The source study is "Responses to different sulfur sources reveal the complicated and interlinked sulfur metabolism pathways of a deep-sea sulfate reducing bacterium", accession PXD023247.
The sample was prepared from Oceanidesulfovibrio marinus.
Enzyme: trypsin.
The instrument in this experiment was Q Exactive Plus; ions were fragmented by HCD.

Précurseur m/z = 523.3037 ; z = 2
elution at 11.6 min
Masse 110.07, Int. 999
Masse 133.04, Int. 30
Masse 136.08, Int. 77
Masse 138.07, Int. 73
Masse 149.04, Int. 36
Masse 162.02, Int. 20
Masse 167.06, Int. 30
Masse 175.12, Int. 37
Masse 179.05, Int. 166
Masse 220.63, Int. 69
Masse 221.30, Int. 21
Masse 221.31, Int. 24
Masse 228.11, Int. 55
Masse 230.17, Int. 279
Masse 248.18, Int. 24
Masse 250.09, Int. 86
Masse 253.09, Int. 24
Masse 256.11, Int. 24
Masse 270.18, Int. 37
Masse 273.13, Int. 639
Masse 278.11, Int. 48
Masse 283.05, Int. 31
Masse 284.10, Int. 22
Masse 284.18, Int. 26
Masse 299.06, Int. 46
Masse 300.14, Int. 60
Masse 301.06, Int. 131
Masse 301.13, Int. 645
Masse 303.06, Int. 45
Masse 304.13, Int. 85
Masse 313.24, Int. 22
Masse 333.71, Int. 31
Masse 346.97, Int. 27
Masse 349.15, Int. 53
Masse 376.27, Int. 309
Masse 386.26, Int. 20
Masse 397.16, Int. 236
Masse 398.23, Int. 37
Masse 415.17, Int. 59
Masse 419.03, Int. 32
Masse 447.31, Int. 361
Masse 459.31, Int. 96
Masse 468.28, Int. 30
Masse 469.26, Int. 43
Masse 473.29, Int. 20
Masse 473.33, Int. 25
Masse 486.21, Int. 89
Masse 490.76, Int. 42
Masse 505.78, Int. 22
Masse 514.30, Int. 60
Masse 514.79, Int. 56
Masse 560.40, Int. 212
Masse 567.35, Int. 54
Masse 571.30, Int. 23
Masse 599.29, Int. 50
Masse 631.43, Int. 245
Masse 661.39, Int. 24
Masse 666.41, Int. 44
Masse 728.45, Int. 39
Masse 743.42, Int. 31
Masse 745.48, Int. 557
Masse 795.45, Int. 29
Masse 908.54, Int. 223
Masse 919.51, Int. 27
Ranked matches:
* HYNALAK[+229.1629], confident
Modifications: a TMT 6/10/11-plex tag on K7 | Error: +0.9 ppm | Matched intensity: 74% | Bond coverage: 6 of 6 | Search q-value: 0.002 | Organism: Oceanidesulfovibrio marinus | Residues the ladder does not order: none
Interpreted peaks: 376.27 y_1, 447.31 y_2, 560.40 y_3, 631.43 y_4, 745.48 y_5, 908.54 y_6, 301.13 b_2, 415.17 b_3, 486.21 b_4, 599.29 b_5, 728.45 y_5-NH3, 397.16 b_3-H2O, 273.13 a_2, 571.30 a_5, 514.30 prec-H2O²⁺, 514.79 prec-NH3²⁺, 278.11 internal-YN, 349.15 internal-YNA, 110.07 imm. H, 136.08 imm. Y, 230.17 tag ion